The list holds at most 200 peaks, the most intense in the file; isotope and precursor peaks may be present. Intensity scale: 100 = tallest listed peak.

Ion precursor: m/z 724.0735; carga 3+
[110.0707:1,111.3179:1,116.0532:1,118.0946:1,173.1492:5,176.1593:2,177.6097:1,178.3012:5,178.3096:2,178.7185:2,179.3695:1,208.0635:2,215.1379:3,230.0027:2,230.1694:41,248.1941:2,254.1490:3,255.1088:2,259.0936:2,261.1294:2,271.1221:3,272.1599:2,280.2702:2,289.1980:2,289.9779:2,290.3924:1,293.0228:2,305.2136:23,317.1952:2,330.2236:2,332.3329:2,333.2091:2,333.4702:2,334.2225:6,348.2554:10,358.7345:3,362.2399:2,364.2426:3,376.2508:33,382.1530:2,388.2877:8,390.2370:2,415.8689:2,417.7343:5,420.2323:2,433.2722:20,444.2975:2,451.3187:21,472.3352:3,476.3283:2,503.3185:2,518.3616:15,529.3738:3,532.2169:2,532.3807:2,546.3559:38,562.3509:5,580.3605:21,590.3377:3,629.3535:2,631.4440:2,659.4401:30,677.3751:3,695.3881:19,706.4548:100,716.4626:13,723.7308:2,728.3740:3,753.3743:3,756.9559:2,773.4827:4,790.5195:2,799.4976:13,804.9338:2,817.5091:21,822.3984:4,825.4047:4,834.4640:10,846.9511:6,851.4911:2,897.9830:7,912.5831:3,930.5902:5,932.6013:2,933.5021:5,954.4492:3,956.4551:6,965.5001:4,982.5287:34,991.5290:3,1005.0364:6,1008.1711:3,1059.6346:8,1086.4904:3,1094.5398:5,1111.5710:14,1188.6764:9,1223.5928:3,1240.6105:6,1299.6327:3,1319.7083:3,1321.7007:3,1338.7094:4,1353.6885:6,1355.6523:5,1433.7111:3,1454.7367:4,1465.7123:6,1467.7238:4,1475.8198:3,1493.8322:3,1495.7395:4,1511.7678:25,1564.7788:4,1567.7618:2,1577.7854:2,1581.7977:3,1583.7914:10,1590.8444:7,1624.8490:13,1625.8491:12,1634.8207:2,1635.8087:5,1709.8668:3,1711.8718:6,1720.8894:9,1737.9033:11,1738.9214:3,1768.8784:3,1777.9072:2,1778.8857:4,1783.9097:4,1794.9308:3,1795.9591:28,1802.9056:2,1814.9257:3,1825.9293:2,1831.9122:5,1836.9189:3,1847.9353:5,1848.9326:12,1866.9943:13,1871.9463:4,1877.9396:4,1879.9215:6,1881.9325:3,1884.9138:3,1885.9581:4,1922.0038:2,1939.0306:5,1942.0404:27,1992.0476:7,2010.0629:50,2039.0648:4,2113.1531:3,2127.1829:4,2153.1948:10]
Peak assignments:
TL internal: 215.14
LGT-H2O internal: 254.15
EE internal: 259.09
LGT internal: 272.16
whole tag: 305.21
a1: 348.26
b1: 376.25
y4-NH3^2: 417.73
b2: 433.27
y1: 451.32
a3: 518.36
EMRD internal: 532.22
b3: 546.36
y2-H2O: 562.35
y2: 580.36
a4: 631.44
b4: 659.44
y3-H2O: 677.38
y3: 695.39
b5: 716.46
b6-H2O: 799.50
b6: 817.51
y4-NH3: 834.46
y4: 851.49
y13^2: 897.98
b7-H2O: 912.58
b7: 930.59
y5-NH3: 965.50
y5: 982.53
b8: 1059.63
y6-NH3: 1094.54
y6: 1111.57
b9: 1188.68
y7-NH3: 1223.59
y7: 1240.61
b10: 1319.71
y8: 1353.69
y9: 1454.74
b11: 1475.82
y10: 1511.77
b12: 1590.84
y11: 1624.85
y11 M+1: 1625.85
Putative peptide: (tmtpro)-AGLLGTLEEMRDEK(tmtpro)
Assignment confidence: 0.99
Mods: a TMTpro tag on the N-terminus and a TMTpro tag on K14
Monoisotopic mass: 2169.1960 Da
Mass error: +1.2 ppm
Matched intensity: 44%
Bonds covered: 13 of 13
Source protein: Myosin-4 (Myh4, Q5SX39)
Protein positions: 771-784
Species: Mus musculus

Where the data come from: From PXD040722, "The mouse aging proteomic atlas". Organism of origin: Mus musculus. Conditions of this sample: strain: C57BL/6J; genotype: wild type; mixed in run: ages 6, 15, 24 and 30 months. Protein cleavage by trypsin. Instrument | Orbitrap Fusion Lumos.